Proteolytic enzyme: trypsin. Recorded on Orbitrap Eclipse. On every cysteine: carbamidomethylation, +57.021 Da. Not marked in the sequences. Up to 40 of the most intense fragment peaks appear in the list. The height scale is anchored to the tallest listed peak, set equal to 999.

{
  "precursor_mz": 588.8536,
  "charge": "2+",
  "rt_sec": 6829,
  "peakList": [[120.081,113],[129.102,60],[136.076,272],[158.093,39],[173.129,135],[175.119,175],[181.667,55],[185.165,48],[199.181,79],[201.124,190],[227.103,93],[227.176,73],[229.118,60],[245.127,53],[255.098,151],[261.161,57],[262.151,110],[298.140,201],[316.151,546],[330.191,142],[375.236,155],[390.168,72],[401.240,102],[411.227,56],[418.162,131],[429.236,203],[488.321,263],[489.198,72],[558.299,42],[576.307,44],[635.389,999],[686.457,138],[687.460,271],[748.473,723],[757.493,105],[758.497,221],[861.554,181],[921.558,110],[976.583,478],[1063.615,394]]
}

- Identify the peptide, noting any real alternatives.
  LSDLLFILSR
Reliability: 0.99

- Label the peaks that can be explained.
  m/z 120.081: imm F
m/z 158.093: y1-NH3
m/z 173.129: a2
m/z 175.119: y1
m/z 199.181: LL-CO internal
m/z 201.124: b2
m/z 227.176: LL internal
m/z 229.118: DL internal
m/z 245.127: y2-NH3
m/z 261.161: LF internal
m/z 262.151: y2
m/z 298.140: b3-H2O
m/z 316.151: b3
m/z 375.236: y3
m/z 401.240: a4
m/z 411.227: b4-H2O
m/z 429.236: b4
m/z 488.321: y4
m/z 635.389: y5
m/z 748.473: y6
m/z 861.554: y7
m/z 976.583: y8
m/z 1063.615: y9

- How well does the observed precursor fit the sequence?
  The theoretical value, m/z 588.8530, yields a relative error of +1.1 ppm.

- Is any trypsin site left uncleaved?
  No site was missed.